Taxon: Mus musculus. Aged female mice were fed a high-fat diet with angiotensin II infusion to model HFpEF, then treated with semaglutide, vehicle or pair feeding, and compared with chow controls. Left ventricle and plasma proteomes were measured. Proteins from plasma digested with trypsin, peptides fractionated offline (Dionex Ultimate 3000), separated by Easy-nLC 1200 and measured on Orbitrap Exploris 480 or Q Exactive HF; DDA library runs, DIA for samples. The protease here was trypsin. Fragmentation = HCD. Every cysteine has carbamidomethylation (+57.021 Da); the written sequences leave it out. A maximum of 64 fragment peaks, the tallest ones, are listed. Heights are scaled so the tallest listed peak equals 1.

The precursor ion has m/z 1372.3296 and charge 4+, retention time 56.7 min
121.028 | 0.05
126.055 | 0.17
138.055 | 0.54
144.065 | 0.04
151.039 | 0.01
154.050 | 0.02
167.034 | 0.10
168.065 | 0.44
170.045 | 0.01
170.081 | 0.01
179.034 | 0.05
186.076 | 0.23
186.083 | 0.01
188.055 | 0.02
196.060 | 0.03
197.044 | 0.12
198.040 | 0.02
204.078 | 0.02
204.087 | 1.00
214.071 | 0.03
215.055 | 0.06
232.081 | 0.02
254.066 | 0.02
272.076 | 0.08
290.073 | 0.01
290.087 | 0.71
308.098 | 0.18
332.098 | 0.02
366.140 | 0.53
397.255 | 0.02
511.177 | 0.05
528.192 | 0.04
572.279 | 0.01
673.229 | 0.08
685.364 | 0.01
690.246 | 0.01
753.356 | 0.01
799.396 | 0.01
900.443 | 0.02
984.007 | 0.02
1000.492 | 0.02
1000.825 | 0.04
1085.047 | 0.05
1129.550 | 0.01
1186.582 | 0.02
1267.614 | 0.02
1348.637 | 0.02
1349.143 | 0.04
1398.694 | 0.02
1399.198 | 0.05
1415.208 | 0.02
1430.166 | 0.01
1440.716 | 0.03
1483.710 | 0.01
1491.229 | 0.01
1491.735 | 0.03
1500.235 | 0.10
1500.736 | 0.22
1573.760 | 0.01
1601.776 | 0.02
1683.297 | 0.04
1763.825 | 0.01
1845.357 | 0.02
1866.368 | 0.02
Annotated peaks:
397.26  y3
799.40  y7
900.44  y8
1129.55  y10
753.36  b7
1440.72  b13
138.06  HexNAc fragment
144.07  HexNAc fragment
168.07  HexNAc-2H2O
186.08  HexNAc-H2O
204.09  HexNAc
290.09  NeuGc-H2O
308.10  NeuGc
366.14  HexHexNAc
528.19  Hex2HexNAc
1000.49  Y1+++
1398.69  Y0++
1500.24  Y1++
1601.78  Y2++
1763.83  Y4++
1000.83  Y1+++ isotope
1399.20  Y0++ isotope
1500.74  Y1++ isotope
Sequence: GDTHTQILEGLQFNLTQTSEADIHK with an N-glycan of about 2690 Da, composition not settled (very likely, 90%)
Observed mass: 5485.289 Da